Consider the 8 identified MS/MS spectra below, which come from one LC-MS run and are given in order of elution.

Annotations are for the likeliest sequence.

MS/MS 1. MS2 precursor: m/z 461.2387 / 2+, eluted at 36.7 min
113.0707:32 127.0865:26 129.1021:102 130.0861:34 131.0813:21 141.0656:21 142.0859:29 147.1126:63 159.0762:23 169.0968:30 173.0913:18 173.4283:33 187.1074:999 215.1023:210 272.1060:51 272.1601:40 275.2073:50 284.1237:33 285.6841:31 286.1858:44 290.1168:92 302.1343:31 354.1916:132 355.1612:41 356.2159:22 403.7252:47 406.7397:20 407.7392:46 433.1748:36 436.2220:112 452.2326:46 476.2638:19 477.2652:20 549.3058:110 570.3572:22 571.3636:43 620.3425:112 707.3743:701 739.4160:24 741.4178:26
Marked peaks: y1 (147.1126), y2 (275.2073), y3 (436.2220), y4 (549.3058), y5 (620.3425), y6 (707.3743), y6^2 (354.1916), y7^2 (403.7252), b2 (215.1023), b3 (302.1343), y1-H2O (129.1021), y1-NH3 (130.0861), b3-H2O (284.1237), b4-H2O (355.1612), a2 (187.1074), parent-H2O^2 (452.2326), int. SA-CO (131.0813), int. SA-H2O (141.0656), int. SA (159.0762), int. SAI (272.1601), int. C[+58.0055]K (290.1168), int. SAIC[+58.0055] (433.1748)
Likeliest peptide: DVSAIC[+58.0055]KK
How sure: fairly confident, 90%
Measured neutral mass: 920.463 Da

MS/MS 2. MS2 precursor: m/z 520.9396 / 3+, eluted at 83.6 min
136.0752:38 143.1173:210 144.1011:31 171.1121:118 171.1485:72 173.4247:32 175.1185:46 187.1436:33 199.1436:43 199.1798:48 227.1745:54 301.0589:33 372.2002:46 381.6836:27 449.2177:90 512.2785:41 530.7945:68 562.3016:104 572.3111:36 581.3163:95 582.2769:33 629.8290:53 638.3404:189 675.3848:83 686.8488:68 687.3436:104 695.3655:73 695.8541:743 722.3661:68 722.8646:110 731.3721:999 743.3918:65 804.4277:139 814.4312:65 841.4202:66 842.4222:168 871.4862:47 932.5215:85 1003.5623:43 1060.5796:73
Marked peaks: y1 (175.1185), y3 (449.2177), y4 (562.3016), y5 (675.3848), y6 (804.4277), y7 (932.5215), y8 (1003.5623), y9 (1060.5796), y9^2 (530.7945), y10^2 (581.3163), y11^2 (638.3404), y12^2 (695.8541), y13^2 (731.3721), b2 (171.1121), y10-H2O^2 (572.3111), y11-NH3^2 (629.8290), y12-H2O^2 (686.8488), y12-NH3^2 (687.3436), y13-H2O^2 (722.3661), y13-NH3^2 (722.8646), a2 (143.1173), int. LL-CO (199.1798), int. LL (227.1745)
Likeliest peptide: VADNTGAKELLC[+58.0055]IR
How sure: fairly confident, 90%
Measured neutral mass: 1559.797 Da

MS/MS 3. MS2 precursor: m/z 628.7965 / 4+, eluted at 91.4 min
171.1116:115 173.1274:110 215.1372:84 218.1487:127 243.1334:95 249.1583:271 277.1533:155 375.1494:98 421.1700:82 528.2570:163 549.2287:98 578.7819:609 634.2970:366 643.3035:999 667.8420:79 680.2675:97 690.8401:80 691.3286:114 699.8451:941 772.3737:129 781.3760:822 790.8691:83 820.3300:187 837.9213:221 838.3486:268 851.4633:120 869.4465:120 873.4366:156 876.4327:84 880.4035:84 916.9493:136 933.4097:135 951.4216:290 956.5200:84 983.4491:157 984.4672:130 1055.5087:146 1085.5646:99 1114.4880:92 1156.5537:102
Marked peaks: y2 (218.1487), y7 (869.4465), y8 (984.4672), y9 (1055.5087), y9^2 (528.2570), y10 (1156.5537), y10^2 (578.7819), y11^2 (643.3035), y12^2 (699.8451), y13^2 (781.3760), y14^2 (837.9213), y15^2 (873.4366), y16^2 (916.9493), b4 (421.1700), b5 (549.2287), b6 (680.2675), b9 (951.4216), b10 (1114.4880), y11-H2O^2 (634.2970), y12-H2O^2 (690.8401), y12-NH3^2 (691.3286), y13-H2O^2 (772.3737), b8-H2O (820.3300), b9-H2O (933.4097), int. LE-CO (215.1372), int. LE (243.1334), int. LY-CO (249.1583), int. LY (277.1533)
Likeliest peptide: AGYEQMSALYLETADQEKEHAK
How sure: fairly confident, 90%
Other possibilities: AGYEQMASLYLETADQEKEHAK - doubtful, 5%
Another sequence also explains some of the peaks.
Modified residues: none; Explained intensity: 83%; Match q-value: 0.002; Measured neutral mass: 2511.157 Da; Order taken from the database: A1-E4, Q16-H20, A21-K22

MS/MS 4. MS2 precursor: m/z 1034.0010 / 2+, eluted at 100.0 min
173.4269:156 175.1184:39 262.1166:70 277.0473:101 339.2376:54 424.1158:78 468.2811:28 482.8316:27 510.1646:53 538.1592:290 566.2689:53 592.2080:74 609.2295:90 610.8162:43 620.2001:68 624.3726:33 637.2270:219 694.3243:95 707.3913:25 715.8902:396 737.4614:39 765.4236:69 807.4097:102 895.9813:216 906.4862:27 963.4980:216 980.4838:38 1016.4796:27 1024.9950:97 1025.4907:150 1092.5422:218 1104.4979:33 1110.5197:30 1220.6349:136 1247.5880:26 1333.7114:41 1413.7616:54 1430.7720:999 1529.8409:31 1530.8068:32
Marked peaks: y1 (175.1184), y4 (566.2689), y5 (694.3243), y6 (807.4097), y8 (963.4980), y9 (1092.5422), y10 (1220.6349), y10^2 (610.8162), y11 (1333.7114), y12 (1430.7720), y12^2 (715.8902), y13 (1529.8409), y13^2 (765.4236), y15^2 (895.9813), b2 (277.0473), b3 (424.1158), b4 (538.1592), b5 (637.2270), b9 (1104.4979), b5-NH3 (620.2001), a4 (510.1646), a5 (609.2295), parent-H2O^2 (1024.9950), parent-NH3^2 (1025.4907), int. FN (262.1166), int. PLK (339.2376), int. PLKE (468.2811), int. PLKEGV (624.3726)
Likeliest peptide: C[+58.0055]DFNVPLKEGVIQNYNR
How sure: fairly confident, 90%
Measured neutral mass: 2065.987 Da

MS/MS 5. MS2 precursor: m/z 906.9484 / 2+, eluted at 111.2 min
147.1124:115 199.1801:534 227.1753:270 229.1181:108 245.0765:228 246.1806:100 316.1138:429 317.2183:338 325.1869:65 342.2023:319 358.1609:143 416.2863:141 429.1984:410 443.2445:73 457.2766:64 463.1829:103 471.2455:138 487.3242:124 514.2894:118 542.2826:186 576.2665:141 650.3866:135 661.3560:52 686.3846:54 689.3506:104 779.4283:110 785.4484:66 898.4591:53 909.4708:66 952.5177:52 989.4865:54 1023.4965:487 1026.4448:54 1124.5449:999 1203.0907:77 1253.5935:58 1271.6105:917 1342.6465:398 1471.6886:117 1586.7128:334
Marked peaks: y1 (147.1124), y2 (246.1806), y3 (317.2183), y4 (416.2863), y5 (487.3242), y6 (650.3866), y7 (779.4283), y9 (1023.4965), y10 (1124.5449), y11 (1271.6105), y12 (1342.6465), y13 (1471.6886), y14 (1586.7128), b2 (227.1753), b3 (342.2023), b4 (471.2455), b5 (542.2826), b6 (689.3506), y11-H2O (1253.5935), a2 (199.1801), a5 (514.2894), a6 (661.3560), int. LD (229.1181), int. DE (245.0765), int. DEA (316.1138), int. LDE (358.1609), int. LDEA (429.1984), int. DEAF (463.1829)
Likeliest peptide: ILDEAFTDEEYAVAVK
How sure: confident, 99%
Modified residues: none; Explained intensity: 90%; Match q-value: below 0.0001; Measured neutral mass: 1811.882 Da; Order taken from the database: D8-E9

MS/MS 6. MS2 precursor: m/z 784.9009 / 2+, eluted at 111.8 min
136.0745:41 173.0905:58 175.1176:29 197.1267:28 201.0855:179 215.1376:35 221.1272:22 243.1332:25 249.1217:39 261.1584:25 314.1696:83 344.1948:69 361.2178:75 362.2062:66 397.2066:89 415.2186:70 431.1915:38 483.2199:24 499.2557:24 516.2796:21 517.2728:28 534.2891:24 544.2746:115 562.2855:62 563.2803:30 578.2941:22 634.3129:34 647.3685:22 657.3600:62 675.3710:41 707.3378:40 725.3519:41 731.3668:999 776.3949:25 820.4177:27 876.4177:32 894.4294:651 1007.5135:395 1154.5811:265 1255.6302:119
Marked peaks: y1 (175.1176), y3 (361.2178), y5 (563.2803), y6 (634.3129), y7 (731.3668), y8 (894.4294), y9 (1007.5135), y10 (1154.5811), y11 (1255.6302), b2 (201.0855), b3 (314.1696), b4 (415.2186), b5 (562.2855), b6 (675.3710), y3-NH3 (344.1948), y8-H2O (876.4177), b4-H2O (397.2066), b5-H2O (544.2746), b6-H2O (657.3600), b7-H2O (820.4177), a2 (173.0905), a5 (534.2891), parent-NH3^2 (776.3949), int. LT-H2O (197.1267), int. LT (215.1376), int. TF-CO (221.1272), int. EL (243.1332), int. TF (249.1217), int. FL (261.1584), int. LTF (362.2062), Imm-Y (136.0745)
Likeliest peptide: AELTFLYPASDSVR
How sure: confident, 99%
Modified residues: none; Explained intensity: 94%; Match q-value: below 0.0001; Measured neutral mass: 1567.787 Da; Order taken from the database: A1-E2, S10-D11, S12-V13

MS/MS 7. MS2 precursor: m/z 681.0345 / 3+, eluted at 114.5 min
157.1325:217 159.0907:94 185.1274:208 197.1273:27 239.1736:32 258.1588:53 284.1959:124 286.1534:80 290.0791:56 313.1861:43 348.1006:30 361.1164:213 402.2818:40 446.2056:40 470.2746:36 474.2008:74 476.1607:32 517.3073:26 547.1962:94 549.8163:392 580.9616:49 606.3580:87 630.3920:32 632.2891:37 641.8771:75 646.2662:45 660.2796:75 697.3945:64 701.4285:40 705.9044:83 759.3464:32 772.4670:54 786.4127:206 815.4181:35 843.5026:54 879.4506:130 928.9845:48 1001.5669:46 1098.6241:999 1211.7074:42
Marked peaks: y3 (402.2818), y4 (517.3073), y5 (630.3920), y6 (701.4285), y7 (772.4670), y8 (843.5026), y10 (1001.5669), y11 (1098.6241), y11^2 (549.8163), y12 (1211.7074), y12^2 (606.3580), y13^2 (641.8771), y14^2 (705.9044), y15^2 (786.4127), y16^2 (879.4506), y17^2 (928.9845), b2 (185.1274), b3 (284.1959), b4 (470.2746), b6 (759.3464), y14-NH3^2 (697.3945), a2 (157.1325), int. VW-CO (258.1588), int. VW (286.1534), int. C[+58.0055]Q (290.0791), int. QAI (313.1861), int. WC[+58.0055] (348.1006), int. C[+58.0055]QA (361.1164), int. C[+58.0055]QAI (474.2008), int. WC[+58.0055]Q (476.1607), int. WC[+58.0055]QA (547.1962), Imm-W (159.0907)
Likeliest peptide: AIVWC[+58.0055]QAIPGTAAAIDKVR
How sure: fairly confident, 90%
Measured neutral mass: 2040.082 Da

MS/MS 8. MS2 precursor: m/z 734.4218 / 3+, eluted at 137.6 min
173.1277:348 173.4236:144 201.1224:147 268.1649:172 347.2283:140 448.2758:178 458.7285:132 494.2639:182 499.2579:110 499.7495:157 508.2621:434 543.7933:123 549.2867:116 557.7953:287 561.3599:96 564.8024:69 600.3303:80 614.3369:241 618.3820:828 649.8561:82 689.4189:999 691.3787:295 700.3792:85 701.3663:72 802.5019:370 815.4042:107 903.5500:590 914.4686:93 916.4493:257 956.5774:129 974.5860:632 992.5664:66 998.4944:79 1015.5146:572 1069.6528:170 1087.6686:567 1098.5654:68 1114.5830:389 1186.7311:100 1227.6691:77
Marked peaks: y3 (347.2283), y4 (448.2758), y5 (561.3599), y6 (618.3820), y7 (689.4189), y8 (802.5019), y9 (903.5500), y10 (974.5860), y11 (1087.6686), y12 (1186.7311), b2 (201.1224), b9 (916.4493), b9^2 (458.7285), b10 (1015.5146), b10^2 (508.2621), b11 (1114.5830), b11^2 (557.7953), b12 (1227.6691), b12^2 (614.3369), b13^2 (649.8561), b14^2 (700.3792), y10-H2O (956.5774), y11-H2O (1069.6528), b10-NH3 (998.4944), b10-H2O^2 (499.2579), b10-NH3^2 (499.7495), b11-NH3^2 (549.2867), b14-H2O^2 (691.3787), a2 (173.1277)
Likeliest peptide: SLGSNNKTNVVLATLAGLTSLK
How sure: confident, 99%
Modified residues: none; Explained intensity: 88%; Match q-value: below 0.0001; Measured neutral mass: 2200.244 Da; Order taken from the database: S1-L2, G3-N9, S20-K22

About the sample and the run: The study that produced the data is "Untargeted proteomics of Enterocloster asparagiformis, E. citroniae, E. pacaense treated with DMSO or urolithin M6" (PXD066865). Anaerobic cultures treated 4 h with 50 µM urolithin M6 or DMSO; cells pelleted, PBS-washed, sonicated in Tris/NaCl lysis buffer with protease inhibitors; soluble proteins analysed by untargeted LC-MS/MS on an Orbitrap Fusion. The sample: material: cell lysate; treatment: vehicle (DMSO); time: 4 h. Proteins were digested with trypsin. Data acquired on Orbitrap Fusion.